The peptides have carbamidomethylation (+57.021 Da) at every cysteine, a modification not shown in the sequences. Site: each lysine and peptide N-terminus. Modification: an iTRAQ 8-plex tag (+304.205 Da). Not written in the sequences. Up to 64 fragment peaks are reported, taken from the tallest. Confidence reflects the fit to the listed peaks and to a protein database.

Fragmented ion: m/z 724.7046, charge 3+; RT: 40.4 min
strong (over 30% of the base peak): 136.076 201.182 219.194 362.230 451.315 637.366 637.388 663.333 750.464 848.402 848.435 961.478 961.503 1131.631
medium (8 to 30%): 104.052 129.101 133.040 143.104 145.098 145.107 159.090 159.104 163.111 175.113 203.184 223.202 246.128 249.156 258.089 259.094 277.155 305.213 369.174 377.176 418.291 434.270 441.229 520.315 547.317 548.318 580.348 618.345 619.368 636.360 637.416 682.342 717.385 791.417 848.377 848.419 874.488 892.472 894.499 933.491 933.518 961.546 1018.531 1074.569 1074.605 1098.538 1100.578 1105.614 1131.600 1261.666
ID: GWDQGLLGMCLGEK, secure, 99%
Modifications: only the fixed ones
Bond coverage: 10 of 13
Protein: peptidylprolyl isomerase (Ahy_A04g019837, A0A445DGQ0)
Location: 86-99
Observed mass: 2171.092 Da
Order not shown by the fragments: Q4-G5, M9-C10, G12-E13
Identified fragments: M immonium (104.05) | W immonium (159.09) | intact tag (305.21) | b1 (362.23) | y1 (451.32) | a2 (520.32) | b2 (548.32) | y3-H2O (619.37) | y3 (637.39) | b3 (663.33) | y4 (750.46) | b5 (848.42) | y5-H2O (892.47) | b6 (961.50) | b7 (1074.61) | y7 (1098.54) | b8 (1131.60)

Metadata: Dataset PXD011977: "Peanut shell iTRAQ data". In terms of species, the sample is from Arachis hypogaea. Sample details: run type: fraction series; material: shell; extract: high-pH reversed-phase peptide fraction; itraq channels: mixed treatment conditions. The proteins underwent trypsin digestion. Recorded on TripleTOF 5600.